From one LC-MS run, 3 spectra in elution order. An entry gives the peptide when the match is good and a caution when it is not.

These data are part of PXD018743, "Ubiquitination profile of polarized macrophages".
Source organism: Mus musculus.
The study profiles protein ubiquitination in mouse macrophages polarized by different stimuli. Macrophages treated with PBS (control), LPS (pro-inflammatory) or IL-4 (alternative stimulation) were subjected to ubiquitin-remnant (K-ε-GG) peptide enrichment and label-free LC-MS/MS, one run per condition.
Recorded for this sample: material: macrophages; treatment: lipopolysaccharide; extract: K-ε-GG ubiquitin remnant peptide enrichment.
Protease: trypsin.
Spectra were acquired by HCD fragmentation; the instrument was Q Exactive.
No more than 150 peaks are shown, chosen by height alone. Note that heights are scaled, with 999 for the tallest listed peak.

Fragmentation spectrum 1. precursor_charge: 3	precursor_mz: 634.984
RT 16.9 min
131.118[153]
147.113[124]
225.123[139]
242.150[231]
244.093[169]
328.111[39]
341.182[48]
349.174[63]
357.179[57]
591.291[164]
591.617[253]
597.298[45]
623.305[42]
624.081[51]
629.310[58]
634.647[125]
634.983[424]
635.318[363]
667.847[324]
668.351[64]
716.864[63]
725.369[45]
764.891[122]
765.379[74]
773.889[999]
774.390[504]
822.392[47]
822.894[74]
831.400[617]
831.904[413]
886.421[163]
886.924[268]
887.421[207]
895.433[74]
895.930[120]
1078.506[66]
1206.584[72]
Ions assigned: y1 (147.113) | y3 (349.174) | y8 (1078.506) | y9 (1206.584) | y10²⁺ (667.847) | y11²⁺ (725.369) | y12²⁺ (773.889) | y13²⁺ (831.400) | y14²⁺ (895.433) | b2 (242.150) | b3 (357.179) | y12-H2O²⁺ (764.891) | y12-NH3²⁺ (765.379) | y13-H2O²⁺ (822.392) | y13-NH3²⁺ (822.894) | y14-H2O²⁺ (886.421) | y14-NH3²⁺ (886.924) | b2-NH3 (225.123) | precursor-NH3³⁺ (629.310) | precursor³⁺ (634.983) | int. QD (244.093) | int. DPD (328.111) | int. PDK (341.182) | precursor³⁺ 13C (635.318) | y10²⁺ 13C (668.351) | y12²⁺ 13C (774.390) | y13²⁺ 13C (831.904) | y14-NH3²⁺ 13C (887.421) | y14²⁺ 13C (895.930)
Possible sequences:
1. IQDPDKKEETQK(gg)SDK | 80%
2. IQDPDKK(gg)EETQKSDK | 10%
The peaks do not settle the modification site.
Protein's organism: Mus musculus

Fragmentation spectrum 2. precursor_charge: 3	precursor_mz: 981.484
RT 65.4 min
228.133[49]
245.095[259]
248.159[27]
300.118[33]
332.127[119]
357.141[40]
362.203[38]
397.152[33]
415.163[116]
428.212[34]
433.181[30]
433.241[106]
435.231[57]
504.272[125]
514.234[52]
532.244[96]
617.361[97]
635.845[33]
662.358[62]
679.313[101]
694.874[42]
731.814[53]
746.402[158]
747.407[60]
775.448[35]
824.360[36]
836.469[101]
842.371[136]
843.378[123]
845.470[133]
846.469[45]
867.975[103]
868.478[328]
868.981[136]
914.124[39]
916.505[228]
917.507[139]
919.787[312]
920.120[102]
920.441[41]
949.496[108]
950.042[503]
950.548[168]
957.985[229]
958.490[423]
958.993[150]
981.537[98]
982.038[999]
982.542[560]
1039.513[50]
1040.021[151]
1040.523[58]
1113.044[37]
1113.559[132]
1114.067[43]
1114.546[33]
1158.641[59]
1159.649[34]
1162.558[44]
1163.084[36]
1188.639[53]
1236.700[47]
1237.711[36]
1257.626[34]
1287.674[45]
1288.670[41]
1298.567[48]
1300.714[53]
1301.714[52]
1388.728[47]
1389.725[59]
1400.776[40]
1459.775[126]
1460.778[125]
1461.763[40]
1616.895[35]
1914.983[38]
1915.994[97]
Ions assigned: y2 (248.159) | y3 (362.203) | y4 (433.241) | y5 (504.272) | y6 (617.361) | y7 (746.402) | y8 (845.470) | y9 (916.505) | y10 (1158.641) | y11 (1287.674) | y12 (1388.728) | y12²⁺ (694.874) | y13 (1459.775) | y18 (1914.983) | y18²⁺ (957.985) | y19²⁺ (1039.513) | y20²⁺ (1113.044) | y11-NH3²⁺ (635.845) | int. GVA (228.133) | int. PSD (300.118) | int. PM(ox)S (332.127) | int. PSDG (357.141) | int. PM(ox)STV (532.244) | int. PM(ox)STVF (679.313) | y7 13C (747.407) | y8 13C (846.469) | y9 13C (917.507) | y18²⁺ 13C (958.490) | y18²⁺ 13C2 (958.993) | y10 13C (1159.649) | y11 13C (1288.670) | y12 13C (1389.725) | y13 13C (1460.778)
Possible sequences:
1. SVPM(ox)STVFYPSDGVATEK(gg)AVELAANTK | 98%
Mods: oxidation on M4 and a diglycine remnant of ubiquitin on K18; Calculated monoisotopic mass: 2941.4379 Da; Protein's organism: Mus musculus

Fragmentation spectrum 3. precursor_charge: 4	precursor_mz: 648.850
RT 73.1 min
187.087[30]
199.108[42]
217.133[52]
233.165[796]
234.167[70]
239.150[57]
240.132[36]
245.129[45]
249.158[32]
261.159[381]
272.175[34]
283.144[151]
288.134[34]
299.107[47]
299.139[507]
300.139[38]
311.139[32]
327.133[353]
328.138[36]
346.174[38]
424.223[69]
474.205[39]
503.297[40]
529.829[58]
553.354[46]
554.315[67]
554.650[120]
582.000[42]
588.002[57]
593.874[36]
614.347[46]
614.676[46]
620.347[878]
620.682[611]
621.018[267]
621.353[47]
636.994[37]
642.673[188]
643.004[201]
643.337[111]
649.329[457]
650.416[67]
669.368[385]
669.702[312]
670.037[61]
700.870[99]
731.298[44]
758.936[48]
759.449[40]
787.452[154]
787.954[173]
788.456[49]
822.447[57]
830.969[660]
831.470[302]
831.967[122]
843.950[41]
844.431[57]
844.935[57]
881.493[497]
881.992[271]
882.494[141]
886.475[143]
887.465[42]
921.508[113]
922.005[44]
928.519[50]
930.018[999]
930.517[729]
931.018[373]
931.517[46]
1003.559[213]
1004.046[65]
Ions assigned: y9²⁺ (529.829) | y10²⁺ (593.874) | y13²⁺ (758.936) | y14²⁺ (787.452) | y15²⁺ (830.969) | y15³⁺ (554.315) | y16²⁺ (881.493) | y16³⁺ (588.002) | y17²⁺ (930.018) | y17³⁺ (620.347) | y18²⁺ (1003.559) | y18³⁺ (669.368) | b2 (261.159) | b3 (424.223) | y15-NH3²⁺ (822.447) | y17-NH3²⁺ (921.508) | a2 (233.165) | int. PT (199.108) | int. FP-CO (217.133) | int. FP (245.129) | int. YF-CO (283.144) | int. YY-CO (299.139) | int. YF (311.139) | int. YY (327.133) | int. FPT (346.174) | int. YYF (474.205) | a2 13C (234.167) | int. YY-CO 13C (300.139) | int. YY 13C (328.138) | y15³⁺ 13C (554.650) | y17³⁺ 13C (620.682) | y17³⁺ 13C2 (621.018) | y17³⁺ 13C3 (621.353) | y18³⁺ 13C (669.702) | y18³⁺ 13C2 (670.037) | y14²⁺ 13C (787.954) | y14²⁺ 13C2 (788.456) | y15²⁺ 13C (831.470) | y15²⁺ 13C2 (831.967) | y16²⁺ 13C (881.992) | y16²⁺ 13C2 (882.494) | y17-NH3²⁺ 13C (922.005) | y17²⁺ 13C (930.517) | y17²⁺ 13C2 (931.018) | y17²⁺ 13C3 (931.517)
Possible sequences:
1. FIYYFPTSGGC(cam)IKPGIIFISRR | 90%
Mods: carbamidomethylation on C11; Calculated monoisotopic mass: 2591.3723 Da; Protein's organism: Mus musculus